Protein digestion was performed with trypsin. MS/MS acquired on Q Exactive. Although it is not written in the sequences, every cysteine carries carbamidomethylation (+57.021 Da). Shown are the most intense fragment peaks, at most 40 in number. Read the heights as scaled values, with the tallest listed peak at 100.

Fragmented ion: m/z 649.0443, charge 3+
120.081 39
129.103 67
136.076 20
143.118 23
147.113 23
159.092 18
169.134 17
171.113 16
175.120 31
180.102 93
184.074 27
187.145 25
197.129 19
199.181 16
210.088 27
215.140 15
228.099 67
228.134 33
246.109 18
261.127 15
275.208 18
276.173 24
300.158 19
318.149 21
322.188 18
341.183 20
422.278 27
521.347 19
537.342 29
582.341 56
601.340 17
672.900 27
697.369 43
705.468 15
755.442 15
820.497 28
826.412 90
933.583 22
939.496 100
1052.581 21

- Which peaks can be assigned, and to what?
  y1 147.113
y2 275.208
y3 422.278
y4 521.347
y6 705.468
y7 820.497
y8 933.583
y13++ 672.900
b2 261.127
b3 318.149
b6 601.340
y1-H2O 129.103
b2-CH4SO 197.129
b6-CH4SO 537.342
internal-GLG 228.134
internal-LDA 300.158
immonium F 120.081

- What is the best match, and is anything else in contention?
  LM(+15.99)GLGLPGSGLLDAIVFKK
Probability: 99%